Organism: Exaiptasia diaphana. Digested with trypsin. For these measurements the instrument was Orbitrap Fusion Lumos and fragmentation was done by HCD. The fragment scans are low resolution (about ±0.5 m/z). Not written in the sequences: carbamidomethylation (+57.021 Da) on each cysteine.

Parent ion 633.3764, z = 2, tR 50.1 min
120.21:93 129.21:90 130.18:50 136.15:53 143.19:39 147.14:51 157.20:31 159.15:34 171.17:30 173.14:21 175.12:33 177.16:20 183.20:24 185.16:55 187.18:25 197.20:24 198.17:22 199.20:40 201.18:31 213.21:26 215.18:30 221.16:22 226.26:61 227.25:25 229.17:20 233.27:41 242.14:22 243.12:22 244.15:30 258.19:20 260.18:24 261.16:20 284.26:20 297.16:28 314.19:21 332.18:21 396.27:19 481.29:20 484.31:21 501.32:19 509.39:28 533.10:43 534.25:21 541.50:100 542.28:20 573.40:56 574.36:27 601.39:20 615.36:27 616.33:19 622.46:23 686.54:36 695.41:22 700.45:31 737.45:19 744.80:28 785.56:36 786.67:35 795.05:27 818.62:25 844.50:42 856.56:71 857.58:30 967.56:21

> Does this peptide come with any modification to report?
No, none to report.

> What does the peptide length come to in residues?
12 amino acid residues.

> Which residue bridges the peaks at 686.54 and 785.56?
For a gap of 99.02, the match is valine (V), with residue mass 99.07.

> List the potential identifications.
IAPQAVLPDLTK
Posterior probability: 98%

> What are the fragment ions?
541.50: y10++ | 129.21: y1-H2O | 856.56: y8 | 573.40: y5 | 185.16: b2 | 147.14: y1 | 785.56: y7 | 686.54: y6 | 157.20: a2 | 857.58: y8 13C | 574.36: y5 13C | 967.56: y9-NH3 | 481.29: b5

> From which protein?
Uncharacterized protein (A0A913Y5W4), residues 109 to 120.

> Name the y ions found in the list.
y1, y5, y6, y7, y8 and y10.